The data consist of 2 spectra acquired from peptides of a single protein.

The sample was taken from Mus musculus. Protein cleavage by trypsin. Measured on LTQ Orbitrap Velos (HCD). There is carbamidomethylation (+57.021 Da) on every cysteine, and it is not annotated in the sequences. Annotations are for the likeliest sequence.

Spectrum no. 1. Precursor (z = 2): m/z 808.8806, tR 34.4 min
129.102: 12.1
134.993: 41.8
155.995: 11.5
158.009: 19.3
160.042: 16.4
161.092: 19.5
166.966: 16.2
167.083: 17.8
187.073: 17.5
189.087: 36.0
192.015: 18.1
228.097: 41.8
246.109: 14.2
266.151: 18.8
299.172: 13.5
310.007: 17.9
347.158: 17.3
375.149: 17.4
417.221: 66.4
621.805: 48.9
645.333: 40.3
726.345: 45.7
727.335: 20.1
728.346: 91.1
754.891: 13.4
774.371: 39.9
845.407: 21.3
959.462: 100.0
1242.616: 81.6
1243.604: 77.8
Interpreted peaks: 161.092 = a2, 187.073 = int. GE, 189.087 = b2, 228.097 = b3-H2O, 246.109 = b3, 347.158 = a4, 375.149 = b4, 417.221 = y3, 621.805 = y11++, 645.333 = y5, 774.371 = y6, 845.407 = y7, 959.462 = y8, 1242.616 = y11
Putative IDs:
#1 TSGEPSVNAEIDQNR (0.99)

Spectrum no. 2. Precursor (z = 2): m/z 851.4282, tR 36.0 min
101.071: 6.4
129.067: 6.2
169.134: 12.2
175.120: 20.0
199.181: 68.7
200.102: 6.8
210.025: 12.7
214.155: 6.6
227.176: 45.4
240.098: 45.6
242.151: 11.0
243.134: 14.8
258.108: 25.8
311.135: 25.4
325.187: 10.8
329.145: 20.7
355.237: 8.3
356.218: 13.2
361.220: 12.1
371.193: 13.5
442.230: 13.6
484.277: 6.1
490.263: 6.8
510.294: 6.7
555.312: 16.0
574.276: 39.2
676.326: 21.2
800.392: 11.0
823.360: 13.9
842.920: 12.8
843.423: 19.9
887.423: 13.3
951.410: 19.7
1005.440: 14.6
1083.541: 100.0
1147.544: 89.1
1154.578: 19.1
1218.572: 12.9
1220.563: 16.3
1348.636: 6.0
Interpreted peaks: 101.071 = imm. Q, 175.120 = y1, 199.181 = a2, 200.102 = int. QA, 227.176 = b2, 240.098 = int. EQ-H2O, 243.134 = int. IE, 258.108 = int. EQ, 311.135 = int. EQA-H2O, 325.187 = int. PVQ, 329.145 = int. EQA, 356.218 = b3, 361.220 = y3, 371.193 = int. IEQ, 442.230 = int. IEQA, 484.277 = b4, 490.263 = y4, 555.312 = b5, 574.276 = y10++, 676.326 = y6, 823.360 = y7, 842.920 = parent-NH3++, 843.423 = parent-NH3++ 13C, 887.423 = y8-CH4SO, 951.410 = y8, 1083.541 = b10, 1147.544 = y10, 1154.578 = y11-CH4SO, 1218.572 = y11
Putative IDs:
#1 LIEQAPVQM(+15.99)GEESVR (0.99)

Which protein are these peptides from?
Telomere-associated protein RIF1 (Rif1, Q6PR54).